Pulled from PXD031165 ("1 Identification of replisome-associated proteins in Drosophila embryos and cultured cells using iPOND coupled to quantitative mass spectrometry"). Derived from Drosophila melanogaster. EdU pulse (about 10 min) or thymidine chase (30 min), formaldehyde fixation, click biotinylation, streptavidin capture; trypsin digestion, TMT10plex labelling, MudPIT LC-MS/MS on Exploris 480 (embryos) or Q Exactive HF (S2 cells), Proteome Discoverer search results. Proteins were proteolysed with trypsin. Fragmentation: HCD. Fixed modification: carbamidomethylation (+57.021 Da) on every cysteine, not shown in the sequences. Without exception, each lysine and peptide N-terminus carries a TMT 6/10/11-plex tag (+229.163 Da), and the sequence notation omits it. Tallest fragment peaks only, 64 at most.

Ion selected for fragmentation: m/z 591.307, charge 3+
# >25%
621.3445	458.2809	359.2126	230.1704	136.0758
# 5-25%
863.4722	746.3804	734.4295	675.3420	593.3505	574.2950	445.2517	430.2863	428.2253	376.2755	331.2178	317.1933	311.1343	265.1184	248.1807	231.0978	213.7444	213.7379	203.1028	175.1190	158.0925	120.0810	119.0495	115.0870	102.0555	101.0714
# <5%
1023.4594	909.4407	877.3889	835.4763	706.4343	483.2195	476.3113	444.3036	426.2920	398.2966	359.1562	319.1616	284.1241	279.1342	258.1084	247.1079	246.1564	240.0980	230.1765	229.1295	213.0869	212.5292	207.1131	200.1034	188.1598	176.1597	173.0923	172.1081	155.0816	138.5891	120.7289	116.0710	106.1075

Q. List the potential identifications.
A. EVYLEYATEQAAR 99%

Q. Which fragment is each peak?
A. 175.1190 [y1], 246.1564 [y2], 317.1933 [y3], 445.2517 [y4], 574.2950 [y5], 675.3420 [y6], 746.3804 [y7], 909.4407 [y8], 359.2126 [b1], 458.2809 [b2], 621.3445 [b3], 734.4295 [b4], 863.4722 [b5], 158.0925 [y1-NH3], 229.1295 [y2-NH3], 428.2253 [y4-NH3], 279.1342 [y5-NH3(2+)], 331.2178 [a1], 430.2863 [a2], 593.3505 [a3], 706.4343 [a4], 835.4763 [a5], 155.0816 [internal-AT-H2O], 172.1081 [internal-QA-CO], 173.0923 [internal-AT], 200.1034 [internal-QA], 203.1028 [internal-TE-CO], 213.0869 [internal-TE-H2O], 231.0978 [internal-TE], 240.0980 [internal-EQ-H2O], 258.1084 [internal-EQ], 359.1562 [internal-TEQ], 101.0714 [imm Q], 102.0555 [imm E], 136.0758 [imm Y], 230.1704 [tag ion]

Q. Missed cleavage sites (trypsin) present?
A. No missed sites.

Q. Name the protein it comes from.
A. LD41718p (Dmel\CG2260, Q9W3K3), residues 115 to 127.